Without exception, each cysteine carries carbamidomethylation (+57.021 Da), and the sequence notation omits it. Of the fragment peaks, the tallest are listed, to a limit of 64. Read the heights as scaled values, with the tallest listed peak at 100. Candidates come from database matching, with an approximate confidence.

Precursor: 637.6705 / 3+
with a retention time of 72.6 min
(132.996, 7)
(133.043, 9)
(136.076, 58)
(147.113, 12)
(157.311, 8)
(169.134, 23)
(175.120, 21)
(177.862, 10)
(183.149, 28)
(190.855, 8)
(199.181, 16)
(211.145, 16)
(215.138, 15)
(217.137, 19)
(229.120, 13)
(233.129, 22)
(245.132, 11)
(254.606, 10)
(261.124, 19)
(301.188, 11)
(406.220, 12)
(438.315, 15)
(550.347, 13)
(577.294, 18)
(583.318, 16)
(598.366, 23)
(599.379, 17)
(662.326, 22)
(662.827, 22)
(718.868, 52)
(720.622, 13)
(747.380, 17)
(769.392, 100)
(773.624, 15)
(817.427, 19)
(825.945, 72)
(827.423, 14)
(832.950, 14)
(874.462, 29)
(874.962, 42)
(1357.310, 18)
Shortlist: {"YPLTISQMQIEEFRR": 0.90}
Modified residues: none; Elemental formula: C85H135N23O25S; Precursor mass error: +9.2 ppm; Matched intensity: 60%; Bond coverage: 6 of 14; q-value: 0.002; Source protein: Carbonic anhydrase-related protein (Ca8, P28651); Location: 239-253
Explained peaks:
y1	175.12
y10^2	662.33
y11^2	718.87
y12^2	769.39
y13^2	825.95
y14^2	874.46
b2	261.12
y13-NH3^2	817.43
a2	233.13
PL-CO internal	183.15
PL internal	211.15
LT internal	215.14
imm. Y	136.08
y10^2 isotope	662.83
y14^2 isotope	874.96

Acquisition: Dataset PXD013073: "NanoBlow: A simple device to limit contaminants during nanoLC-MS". The sample derives from Mus musculus. Experimental condition: material: brain tryptic digest; dose: 100 ng peptide injected. Digestion: trypsin. Instrument and fragmentation method: Q Exactive, HCD.